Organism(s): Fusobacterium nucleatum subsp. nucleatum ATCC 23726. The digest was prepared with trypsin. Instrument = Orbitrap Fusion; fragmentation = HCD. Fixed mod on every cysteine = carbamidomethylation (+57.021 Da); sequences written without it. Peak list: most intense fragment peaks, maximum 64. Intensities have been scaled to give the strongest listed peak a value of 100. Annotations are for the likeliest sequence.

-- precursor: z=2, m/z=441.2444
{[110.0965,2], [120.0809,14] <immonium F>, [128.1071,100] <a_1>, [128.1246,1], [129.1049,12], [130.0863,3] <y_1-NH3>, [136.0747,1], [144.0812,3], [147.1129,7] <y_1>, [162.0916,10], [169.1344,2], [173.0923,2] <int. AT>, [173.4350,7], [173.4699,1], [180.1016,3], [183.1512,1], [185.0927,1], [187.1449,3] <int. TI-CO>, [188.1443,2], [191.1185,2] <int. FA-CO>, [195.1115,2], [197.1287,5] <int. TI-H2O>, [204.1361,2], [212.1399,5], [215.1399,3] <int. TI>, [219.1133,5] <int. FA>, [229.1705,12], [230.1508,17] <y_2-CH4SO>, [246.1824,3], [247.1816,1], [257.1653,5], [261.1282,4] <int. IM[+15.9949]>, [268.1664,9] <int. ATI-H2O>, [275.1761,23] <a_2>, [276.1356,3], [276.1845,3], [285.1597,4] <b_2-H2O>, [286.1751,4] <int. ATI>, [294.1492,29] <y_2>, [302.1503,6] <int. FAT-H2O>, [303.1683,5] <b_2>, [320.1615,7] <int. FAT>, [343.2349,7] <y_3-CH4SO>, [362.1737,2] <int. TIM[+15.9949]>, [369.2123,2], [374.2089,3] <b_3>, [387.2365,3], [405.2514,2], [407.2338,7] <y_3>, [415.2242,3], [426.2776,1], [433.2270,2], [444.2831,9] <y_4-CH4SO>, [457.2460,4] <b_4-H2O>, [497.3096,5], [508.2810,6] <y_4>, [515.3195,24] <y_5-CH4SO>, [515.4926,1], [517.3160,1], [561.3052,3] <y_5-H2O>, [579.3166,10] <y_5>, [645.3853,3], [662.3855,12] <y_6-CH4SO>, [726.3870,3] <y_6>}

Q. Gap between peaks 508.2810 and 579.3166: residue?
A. The residue matching the gap of 71.0356 is alanine (A), residue mass 71.0371.

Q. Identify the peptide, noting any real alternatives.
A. {"[+42.0106]-LFATIM[+15.9949]K": "90%"}

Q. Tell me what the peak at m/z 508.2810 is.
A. m/z 508.2810, ion y_4, the last 4 residues (TIMK), charge 1+.

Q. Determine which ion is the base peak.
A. m/z 128.1071: a_1, the first residue (L), charge 1+, minus CO.